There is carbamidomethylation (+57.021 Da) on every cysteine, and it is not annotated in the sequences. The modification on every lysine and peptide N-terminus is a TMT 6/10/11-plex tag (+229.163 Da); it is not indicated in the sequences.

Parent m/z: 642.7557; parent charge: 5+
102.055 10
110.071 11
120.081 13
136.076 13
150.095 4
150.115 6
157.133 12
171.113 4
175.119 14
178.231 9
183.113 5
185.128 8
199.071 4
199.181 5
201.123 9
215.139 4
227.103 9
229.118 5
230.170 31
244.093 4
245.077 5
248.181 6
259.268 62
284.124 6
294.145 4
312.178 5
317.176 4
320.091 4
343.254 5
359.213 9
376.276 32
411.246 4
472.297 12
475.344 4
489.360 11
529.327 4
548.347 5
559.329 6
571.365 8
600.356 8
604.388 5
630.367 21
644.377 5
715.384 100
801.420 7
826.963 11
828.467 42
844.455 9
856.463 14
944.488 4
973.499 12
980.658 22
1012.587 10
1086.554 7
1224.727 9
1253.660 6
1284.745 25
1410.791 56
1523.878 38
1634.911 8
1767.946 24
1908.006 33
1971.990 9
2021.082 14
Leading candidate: ELQDIIAILGM[+15.9949]DELGEEDKLVVHR [99%]
Modified residues: oxidation on M11; Molecular formula: C135[13C]8H239N33[15N]2O45S; Calculated mass: 3208.7419 Da; Mass error: +0.1 ppm; Intensity explained: 61%; Source protein: ATP synthase subunit beta (atpD, P37809); Position in protein: 379-402; Neutral mass: 3208.742 Da; Order not shown by the fragments: I6-A7, G10-M11, G15-E16, K19-V21
Assignments: {"102.055": "immonium E", "110.071": "immonium H", "157.133": "IA-CO internal", "171.113": "LG internal", "175.119": "y1", "185.128": "IA internal", "201.123": "DI-CO internal", "229.118": "DI internal", "230.170": "tag ion", "244.093": "QD internal", "245.077": "DE internal", "312.178": "y2", "320.091": "GM[+15.9949]D internal", "359.213": "b1", "411.246": "y3", "472.297": "b2", "548.347": "y7++", "600.356": "b3", "715.384": "b4", "826.963": "y12++", "828.467": "b5", "980.658": "y6", "1012.587": "b7", "1224.727": "y8", "1410.791": "y10", "1523.878": "y11", "1634.911": "y12-H2O", "1767.946": "y13", "1908.006": "y15-CH4SO", "1971.990": "y15", "2021.082": "y16-CH4SO"}

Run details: Source species: Bacillus subtilis PY79. Experimental condition: strain: PY79; material: mature spores; extract: high pH reversed-phase peptide fraction; fraction: 3. Proteins were digested with trypsin. Which instrument? Orbitrap Fusion.